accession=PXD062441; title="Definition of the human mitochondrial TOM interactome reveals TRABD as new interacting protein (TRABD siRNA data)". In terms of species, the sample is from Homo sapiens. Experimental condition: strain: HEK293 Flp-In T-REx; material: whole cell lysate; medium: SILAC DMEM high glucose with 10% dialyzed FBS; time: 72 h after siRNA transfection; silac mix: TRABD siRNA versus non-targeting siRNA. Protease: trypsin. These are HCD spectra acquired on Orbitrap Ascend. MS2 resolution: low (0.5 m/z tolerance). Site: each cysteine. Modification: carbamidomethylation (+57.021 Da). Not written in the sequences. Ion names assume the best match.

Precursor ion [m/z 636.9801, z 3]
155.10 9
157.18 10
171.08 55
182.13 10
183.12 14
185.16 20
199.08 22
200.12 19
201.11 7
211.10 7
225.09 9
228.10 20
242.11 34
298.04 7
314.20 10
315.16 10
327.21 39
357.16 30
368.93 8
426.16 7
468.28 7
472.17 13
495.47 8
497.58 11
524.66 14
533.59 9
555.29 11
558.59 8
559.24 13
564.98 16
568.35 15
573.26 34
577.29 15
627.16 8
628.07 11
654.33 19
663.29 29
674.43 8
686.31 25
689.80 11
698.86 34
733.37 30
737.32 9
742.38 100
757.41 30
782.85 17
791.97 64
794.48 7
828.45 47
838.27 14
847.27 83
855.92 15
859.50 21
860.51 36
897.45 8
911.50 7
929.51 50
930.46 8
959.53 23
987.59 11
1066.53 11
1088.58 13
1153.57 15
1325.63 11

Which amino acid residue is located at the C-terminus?
R = arginine.

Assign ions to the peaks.
- 185.16: y1
- 242.11: y2
- 357.16: y3
- 472.17: y4
- 573.26: y5
- 686.31: y6
- 757.41: y7
- 828.45: y8
- 929.51: y9
- 1066.53: y10
- 533.59: y10^2
- 1153.57: y11
- 1325.63: y13
- 663.29: y13^2
- 698.86: y14^2
- 742.38: y15^2
- 791.97: y16^2
- 855.92: y17^2
- 199.08: b2
- 327.21: b3
- 426.16: b4
- 225.09: y2-17
- 555.29: y5-18
- 911.50: y9-18
- 654.33: y13-18^2
- 689.80: y14-18^2
- 733.37: y15-18^2
- 782.85: y16-18^2
- 171.08: a2
- 930.46: y9+i

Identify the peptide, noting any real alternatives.
VVQVSAGDSHTAALTDDGR(+10.01) [99%]

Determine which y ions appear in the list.
y1, y2, y3, y4, y5, y6, y7, y8, y9, y10, y11, y13, y14, y15, y16 and y17.